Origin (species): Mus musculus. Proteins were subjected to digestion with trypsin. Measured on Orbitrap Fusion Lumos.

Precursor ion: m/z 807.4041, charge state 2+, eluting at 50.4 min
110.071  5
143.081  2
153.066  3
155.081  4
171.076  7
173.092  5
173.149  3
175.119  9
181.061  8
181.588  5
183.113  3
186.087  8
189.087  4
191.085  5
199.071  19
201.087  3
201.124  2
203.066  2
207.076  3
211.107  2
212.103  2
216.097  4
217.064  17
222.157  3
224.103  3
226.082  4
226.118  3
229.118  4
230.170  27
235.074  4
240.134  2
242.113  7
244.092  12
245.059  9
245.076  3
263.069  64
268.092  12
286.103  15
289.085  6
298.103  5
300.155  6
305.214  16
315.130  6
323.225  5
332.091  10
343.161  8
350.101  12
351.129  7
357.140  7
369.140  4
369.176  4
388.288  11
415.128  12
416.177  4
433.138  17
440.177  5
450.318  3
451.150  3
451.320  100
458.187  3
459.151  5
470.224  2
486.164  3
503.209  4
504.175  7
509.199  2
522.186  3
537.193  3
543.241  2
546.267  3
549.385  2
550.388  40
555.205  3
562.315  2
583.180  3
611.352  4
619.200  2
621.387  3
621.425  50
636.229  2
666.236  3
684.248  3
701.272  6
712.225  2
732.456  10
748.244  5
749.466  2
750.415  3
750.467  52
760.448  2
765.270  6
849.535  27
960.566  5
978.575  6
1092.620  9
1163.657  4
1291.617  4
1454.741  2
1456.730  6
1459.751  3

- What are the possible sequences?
  M(+15.99)DSTANEVEAVK(+304.21)
Certainty: very strong, 99%
Other contenders: none found

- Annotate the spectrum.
  155.081	internal TA-H2O
171.076	internal ST-H2O
173.092	internal TA
186.087	internal AN
189.087	internal ST
199.071	b2-CH4SO
201.087	internal EA
201.124	internal EV-CO
203.066	internal DS
211.107	internal EV-H2O
216.097	internal NE-CO
226.082	internal NE-H2O
229.118	internal EV
235.074	a2
244.092	internal NE
245.059	b2-H2O
263.069	b2
286.103	b3-CH4SO
300.155	internal VEA
305.214	cleaved tag
315.130	internal ANE
332.091	b3-H2O
343.161	internal NEV
350.101	b3
416.177	internal TANE
433.138	b4-H2O
451.150	b4
451.320	y1
458.187	b5-CH4SO
504.175	b5-H2O
522.186	b5
550.388	y2
619.200	b6-NH3
621.425	y3
636.229	b6
701.272	b7-CH4SO
732.456	y4-H2O
748.244	b7-NH3
750.467	y4
765.270	b7
849.535	y5
960.566	y6-H2O
978.575	y6
1092.620	y7
1163.657	y8

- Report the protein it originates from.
  Protein disulfide-isomerase (P4hb, P09103), residues 427 to 438.